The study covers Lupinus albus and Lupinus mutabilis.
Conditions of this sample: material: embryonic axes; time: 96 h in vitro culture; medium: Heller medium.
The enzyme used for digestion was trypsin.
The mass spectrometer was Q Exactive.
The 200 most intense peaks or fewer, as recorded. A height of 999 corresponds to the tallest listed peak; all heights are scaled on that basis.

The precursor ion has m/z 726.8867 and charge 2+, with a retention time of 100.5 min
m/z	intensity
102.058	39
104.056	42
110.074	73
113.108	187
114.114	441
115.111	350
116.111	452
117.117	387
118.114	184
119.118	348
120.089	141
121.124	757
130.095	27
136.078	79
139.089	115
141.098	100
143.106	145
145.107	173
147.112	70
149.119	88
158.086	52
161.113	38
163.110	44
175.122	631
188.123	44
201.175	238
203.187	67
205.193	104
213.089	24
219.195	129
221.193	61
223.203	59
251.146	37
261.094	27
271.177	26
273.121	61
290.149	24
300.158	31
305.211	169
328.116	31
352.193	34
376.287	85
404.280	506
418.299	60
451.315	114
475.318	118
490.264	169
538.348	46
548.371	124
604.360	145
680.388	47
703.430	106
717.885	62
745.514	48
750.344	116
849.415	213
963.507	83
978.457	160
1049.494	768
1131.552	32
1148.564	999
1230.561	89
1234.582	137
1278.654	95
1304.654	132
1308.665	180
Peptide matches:
1) (+304.21)-VAEVMETVDR (prob. 99%)
Share of listed intensity explained: 55%
Annotation: reporter ion = 113.108, reporter ion = 114.114, reporter ion = 115.111, reporter ion = 116.111, reporter ion = 117.117, reporter ion = 118.114, reporter ion = 119.118, y1 = 175.122, y2-NH3 = 273.121, y2 = 290.149, int. AEV = 300.158, cleaved tag = 305.211, a1 = 376.287, b1 = 404.280, b2 = 475.318, y4 = 490.264, b3 = 604.360, b4 = 703.430, parent-H2O²⁺ = 717.885, y6 = 750.344, y7 = 849.415, b6 = 963.507, y8 = 978.457, y9 = 1049.494, b9 = 1278.654